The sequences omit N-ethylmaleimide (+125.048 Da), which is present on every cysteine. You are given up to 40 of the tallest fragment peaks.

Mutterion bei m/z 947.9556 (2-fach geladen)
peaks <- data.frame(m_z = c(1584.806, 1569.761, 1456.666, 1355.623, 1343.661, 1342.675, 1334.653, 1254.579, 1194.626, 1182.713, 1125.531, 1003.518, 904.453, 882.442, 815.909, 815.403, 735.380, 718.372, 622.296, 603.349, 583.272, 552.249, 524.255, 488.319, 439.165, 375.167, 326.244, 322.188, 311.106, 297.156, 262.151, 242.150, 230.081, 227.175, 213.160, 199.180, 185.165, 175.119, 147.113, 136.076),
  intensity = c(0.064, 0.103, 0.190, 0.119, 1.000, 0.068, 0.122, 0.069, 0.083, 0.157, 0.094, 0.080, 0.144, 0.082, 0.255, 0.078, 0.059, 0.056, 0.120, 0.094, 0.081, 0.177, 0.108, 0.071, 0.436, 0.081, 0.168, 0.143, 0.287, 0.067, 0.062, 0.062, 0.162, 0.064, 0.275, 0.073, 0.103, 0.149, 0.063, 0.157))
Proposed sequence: YM(+15.99)QLPN(+0.98)QVWDDIISR (55%); or YM(+15.99)QLPNQ(+0.98)VWDDIISR (40%)
From protein: Exportin-1 (emb, Q9TVM2); Location: 649-663; Species: Drosophila melanogaster; Neutral mass: 1893.897 Da
Assignments under the best match: Y immonium = 136.08 | y1 = 175.12 | internal-II-CO = 199.18 | internal-II = 227.18 | internal-QL = 242.15 | y2 = 262.15 | b2 = 311.11 | b3-CH4SO = 375.17 | b3 = 439.17 | y4 = 488.32 | a4 = 524.26 | b4 = 552.25 | y5 = 603.35 | y6 = 718.37 | y7 = 904.45 | y8 = 1003.52 | y11 = 1343.66 | b13-CH4SO = 1569.76 | y13 = 1584.81

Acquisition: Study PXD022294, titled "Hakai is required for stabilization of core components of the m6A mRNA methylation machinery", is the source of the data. This one is from Drosophila melanogaster. Sample details: strain: S2R+; material: cells; genotype: control knockdown (lacZ dsRNA). The protein sample was treated with trypsin for digestion. Recorded with HCD fragmentation (instrument: Q Exactive Plus).